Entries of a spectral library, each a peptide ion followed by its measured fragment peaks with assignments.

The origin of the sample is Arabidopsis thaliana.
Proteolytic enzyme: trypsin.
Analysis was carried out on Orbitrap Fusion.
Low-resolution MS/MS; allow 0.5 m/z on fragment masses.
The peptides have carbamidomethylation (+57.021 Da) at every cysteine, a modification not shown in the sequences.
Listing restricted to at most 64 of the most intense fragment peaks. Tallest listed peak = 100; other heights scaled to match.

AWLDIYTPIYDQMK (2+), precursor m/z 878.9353
m/z=136.13; ab=72.8; label=Y immonium
m/z=147.05; ab=26.5; label=y1
m/z=185.22; ab=37.4
m/z=187.11; ab=32.4
m/z=201.13; ab=30.5
m/z=207.18; ab=100.0
m/z=213.05; ab=24.7
m/z=221.04; ab=48.7
m/z=230.21; ab=24.0; label=a2
m/z=234.05; ab=24.0
m/z=235.00; ab=46.9
m/z=249.06; ab=28.6
m/z=257.98; ab=82.5; label=b2
m/z=258.97; ab=24.4
m/z=298.26; ab=25.9
m/z=318.12; ab=51.0
m/z=335.27; ab=51.6
m/z=336.16; ab=48.1
m/z=344.25; ab=26.3
m/z=346.15; ab=28.7
m/z=364.10; ab=33.0
m/z=392.20; ab=39.4
m/z=418.23; ab=26.0
m/z=445.13; ab=24.5
m/z=446.27; ab=33.7
m/z=447.33; ab=25.7
m/z=463.25; ab=26.8
m/z=468.22; ab=24.6; label=b4-H2O
m/z=486.22; ab=36.2; label=b4
m/z=521.17; ab=28.4; label=y4
m/z=527.16; ab=42.3
m/z=560.31; ab=28.7
m/z=610.31; ab=61.2
m/z=647.42; ab=55.1
m/z=684.34; ab=35.5; label=y5
m/z=723.66; ab=41.0
m/z=797.50; ab=33.5; label=y6
m/z=798.33; ab=48.3
m/z=808.03; ab=38.1
m/z=824.54; ab=38.9
m/z=837.50; ab=40.8
m/z=861.57; ab=56.2
m/z=894.48; ab=92.5; label=y7
m/z=895.51; ab=32.5; label=y7 13C
m/z=909.49; ab=30.0
m/z=910.77; ab=27.1
m/z=953.61; ab=65.9
m/z=960.70; ab=25.3; label=b8
m/z=995.51; ab=52.1; label=y8
m/z=1019.88; ab=43.0
m/z=1073.51; ab=35.3; label=b9
m/z=1077.33; ab=41.8
m/z=1090.59; ab=67.8
m/z=1091.55; ab=51.3
m/z=1097.50; ab=29.0
m/z=1112.79; ab=29.6
m/z=1158.47; ab=61.0; label=y9
m/z=1159.54; ab=39.5; label=y9 13C
m/z=1260.60; ab=81.9
m/z=1261.66; ab=38.6
m/z=1271.61; ab=28.4; label=y10
m/z=1386.76; ab=50.5; label=y11
m/z=1446.73; ab=31.8
m/z=1447.79; ab=26.3
Assignment confidence: 0.99

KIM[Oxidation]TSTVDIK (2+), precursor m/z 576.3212
m/z=129.03; ab=55.9; label=y1-H2O
m/z=130.18; ab=16.2
m/z=146.96; ab=26.8; label=y1
m/z=197.21; ab=11.5
m/z=214.17; ab=5.8; label=a2
m/z=242.11; ab=17.4; label=b2
m/z=243.19; ab=5.4
m/z=260.14; ab=83.4; label=y2
m/z=261.12; ab=9.2
m/z=316.15; ab=7.9
m/z=317.18; ab=6.2
m/z=337.00; ab=5.5
m/z=357.21; ab=6.6; label=y3-H2O
m/z=375.26; ab=14.7; label=y3
m/z=389.15; ab=11.1; label=b3
m/z=401.64; ab=5.6
m/z=428.72; ab=6.0
m/z=430.14; ab=8.3
m/z=431.83; ab=6.5
m/z=468.64; ab=6.4
m/z=473.03; ab=7.0
m/z=474.23; ab=7.8; label=y4
m/z=504.30; ab=9.4
m/z=514.41; ab=8.9
m/z=518.44; ab=5.5
m/z=527.36; ab=6.6
m/z=536.11; ab=5.9
m/z=544.50; ab=29.1
m/z=549.40; ab=6.5; label=a5
m/z=559.26; ab=9.0; label=b5-H2O
m/z=567.59; ab=21.2; label=prec-H2O 2+
m/z=568.26; ab=7.5
m/z=587.28; ab=8.1
m/z=651.24; ab=12.1
m/z=661.62; ab=5.8
m/z=678.38; ab=13.6; label=b6
m/z=685.52; ab=9.2
m/z=727.76; ab=5.8
m/z=731.42; ab=6.5
m/z=749.52; ab=5.8
m/z=759.39; ab=8.1; label=b7-H2O
m/z=760.65; ab=5.8
m/z=763.39; ab=18.5; label=y7
m/z=764.49; ab=13.8
m/z=777.50; ab=15.7; label=b7
m/z=778.49; ab=7.4; label=b7 13C
m/z=791.83; ab=5.3
m/z=828.48; ab=41.4
m/z=829.52; ab=25.4
m/z=846.47; ab=46.3
m/z=847.52; ab=11.3
m/z=856.40; ab=7.3
m/z=874.47; ab=12.0; label=b8-H2O
m/z=875.45; ab=10.0
m/z=877.40; ab=6.9
m/z=892.45; ab=100.0; label=b8
m/z=893.50; ab=46.2; label=b8 13C
m/z=910.44; ab=31.3; label=y8
m/z=911.39; ab=12.4; label=y8 13C
m/z=959.57; ab=23.2
m/z=960.48; ab=12.7
m/z=1005.59; ab=10.4; label=b9
m/z=1023.60; ab=8.5; label=y9
m/z=1024.49; ab=10.8
Assignment confidence: 0.99